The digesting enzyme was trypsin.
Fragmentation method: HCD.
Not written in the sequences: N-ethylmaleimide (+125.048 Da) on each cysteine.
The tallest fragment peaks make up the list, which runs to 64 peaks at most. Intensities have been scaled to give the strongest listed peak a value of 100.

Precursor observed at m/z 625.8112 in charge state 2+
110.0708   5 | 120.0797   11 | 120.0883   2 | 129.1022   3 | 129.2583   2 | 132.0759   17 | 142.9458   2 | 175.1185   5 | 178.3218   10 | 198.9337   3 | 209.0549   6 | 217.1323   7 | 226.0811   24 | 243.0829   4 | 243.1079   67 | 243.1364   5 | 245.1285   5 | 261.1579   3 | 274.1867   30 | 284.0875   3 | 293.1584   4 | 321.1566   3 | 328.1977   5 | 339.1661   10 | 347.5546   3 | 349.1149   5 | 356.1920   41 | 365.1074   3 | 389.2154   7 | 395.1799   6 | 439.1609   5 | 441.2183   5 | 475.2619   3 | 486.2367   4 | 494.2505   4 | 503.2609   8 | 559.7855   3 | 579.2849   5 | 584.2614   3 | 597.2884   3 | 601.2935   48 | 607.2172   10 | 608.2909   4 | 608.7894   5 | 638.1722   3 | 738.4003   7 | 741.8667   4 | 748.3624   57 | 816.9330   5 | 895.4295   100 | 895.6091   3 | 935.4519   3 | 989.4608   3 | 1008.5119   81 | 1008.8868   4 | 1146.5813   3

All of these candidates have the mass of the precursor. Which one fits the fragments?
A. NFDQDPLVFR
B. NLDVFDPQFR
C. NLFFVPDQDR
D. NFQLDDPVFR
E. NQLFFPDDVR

The answer is E, NQLFFPDDVR. b and y ions matched: 1 for A, 1 for B, 1 for C, 3 for D and 10 for E.

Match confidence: high, 99%
Peak annotations:
* 175.1185 = y1
* 274.1867 = y2
* 389.2154 = y3
* 601.2935 = y5
* 748.3624 = y6
* 895.4295 = y7
* 1008.5119 = y8
* 243.1079 = b2
* 356.1920 = b3
* 503.2609 = b4
* 584.2614 = y5-NH3
* 559.7855 = y9-H2O++
* 226.0811 = b2-NH3
* 339.1661 = b3-NH3
* 486.2367 = b4-NH3
* 328.1977 = a3
* 475.2619 = a4
* 217.1323 = FP-CO internal
* 245.1285 = FP internal
* 261.1579 = LF internal
* 120.0797 = imm(F)